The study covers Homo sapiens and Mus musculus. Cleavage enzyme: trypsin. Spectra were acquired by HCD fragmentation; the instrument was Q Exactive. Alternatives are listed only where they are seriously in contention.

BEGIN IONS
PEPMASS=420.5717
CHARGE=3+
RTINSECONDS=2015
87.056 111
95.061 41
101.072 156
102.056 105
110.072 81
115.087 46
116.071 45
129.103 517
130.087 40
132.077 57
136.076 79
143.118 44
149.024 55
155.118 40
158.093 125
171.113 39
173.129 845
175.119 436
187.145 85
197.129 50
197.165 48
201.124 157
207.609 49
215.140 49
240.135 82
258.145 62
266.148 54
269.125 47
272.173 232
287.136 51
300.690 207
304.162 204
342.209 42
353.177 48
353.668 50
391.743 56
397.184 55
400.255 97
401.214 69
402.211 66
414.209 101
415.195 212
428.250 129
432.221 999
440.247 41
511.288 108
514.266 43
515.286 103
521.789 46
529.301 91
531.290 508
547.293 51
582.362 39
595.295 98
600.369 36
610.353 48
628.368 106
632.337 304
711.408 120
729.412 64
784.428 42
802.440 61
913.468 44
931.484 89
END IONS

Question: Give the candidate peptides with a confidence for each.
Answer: SLKEGLTVQER
Confidence in the match: secure, 99%

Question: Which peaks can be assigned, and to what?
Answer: [(101.072, "immonium Q"), (102.056, "immonium E"), (143.118, "internal GL-CO"), (158.093, "y1-NH3"), (171.113, "internal GL"), (173.129, "a2"), (175.119, "y1"), (187.145, "internal LT-CO"), (197.129, "internal LT-H2O"), (201.124, "b2"), (207.609, "y3-H2O++"), (215.140, "internal LT"), (258.145, "b5++"), (266.148, "y4++"), (287.136, "y2-NH3"), (304.162, "y2"), (414.209, "y3-H2O"), (415.195, "y3-NH3"), (428.250, "internal LKEG"), (432.221, "y3"), (440.247, "b4-H2O"), (514.266, "y4-NH3"), (515.286, "b5"), (531.290, "y4"), (600.369, "a6"), (610.353, "b6-H2O"), (628.368, "b6"), (632.337, "y5"), (711.408, "b7-H2O"), (729.412, "b7"), (784.428, "y7-H2O"), (802.440, "y7"), (913.468, "y8-H2O"), (931.484, "y8")]

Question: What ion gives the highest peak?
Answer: m/z 432.221 = y3; the last 3 residues (QER), charge 1+.

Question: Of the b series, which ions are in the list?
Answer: b2, b5, b6 and b7.

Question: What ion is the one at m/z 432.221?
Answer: m/z 432.221 is identified as y3, representing the last 3 residues (QER), charge 1+.

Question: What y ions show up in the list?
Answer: y1, y2, y3, y4, y5, y7 and y8.